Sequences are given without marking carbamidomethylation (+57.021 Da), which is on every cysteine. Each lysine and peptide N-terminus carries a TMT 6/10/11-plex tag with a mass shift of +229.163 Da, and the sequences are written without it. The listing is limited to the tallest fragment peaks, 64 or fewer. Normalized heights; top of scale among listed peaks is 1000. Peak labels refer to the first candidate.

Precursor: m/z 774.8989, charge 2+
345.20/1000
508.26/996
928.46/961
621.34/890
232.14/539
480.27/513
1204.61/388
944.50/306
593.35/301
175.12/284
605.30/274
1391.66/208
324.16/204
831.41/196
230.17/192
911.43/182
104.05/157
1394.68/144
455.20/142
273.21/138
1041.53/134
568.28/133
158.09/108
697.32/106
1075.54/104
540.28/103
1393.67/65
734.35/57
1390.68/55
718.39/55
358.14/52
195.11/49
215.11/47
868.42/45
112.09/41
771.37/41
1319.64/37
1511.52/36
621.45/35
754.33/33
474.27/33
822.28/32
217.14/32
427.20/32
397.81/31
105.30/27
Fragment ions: 175.12 [y1 +R], 232.14 [y2 +G], 474.27 [y4 +IE], 605.30 [y5 +M], 734.35 [y6 +E], 831.41 [y7 +P], 928.46 [y8 +P], 1041.53 [y9 +L], 1204.61 [y10 +Y], 345.20 [b1 +D], 508.26 [b2 +Y], 621.34 [b3 +L], 718.39 [b4 +P], 944.50 [b6 +PE], 1075.54 [b7 +M], 158.09 [y1-NH3], 215.11 [y2-NH3], 911.43 [y8-NH3], 480.27 [a2], 593.35 [a3], 195.11 [int. PP], 324.16 [int. PPE], 358.14 [int. PEM], 455.20 [int. PPEM], 568.28 [int. PPEMI], 697.32 [int. PPEMIE], 104.05 [Imm-M], 112.09 [Imm-R-NH3], 230.17 [tag ion]
Proposed peptides: {"DYLPPEMIEGR": 0.99}
Formula: C66[13C]4H110N15[15N]O21S
Monoisotopic mass: 1547.7857 Da
Error: -1.6 ppm
Matched intensity: 89%

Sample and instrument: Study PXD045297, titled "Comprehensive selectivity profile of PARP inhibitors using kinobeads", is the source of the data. The sample derives from Homo sapiens. Experimental condition: material: lysate mix of HEK293, K-562, HepG2 cells and placenta; method: kinobeads pull-down, TMT labelled. Protease for the digest: trypsin.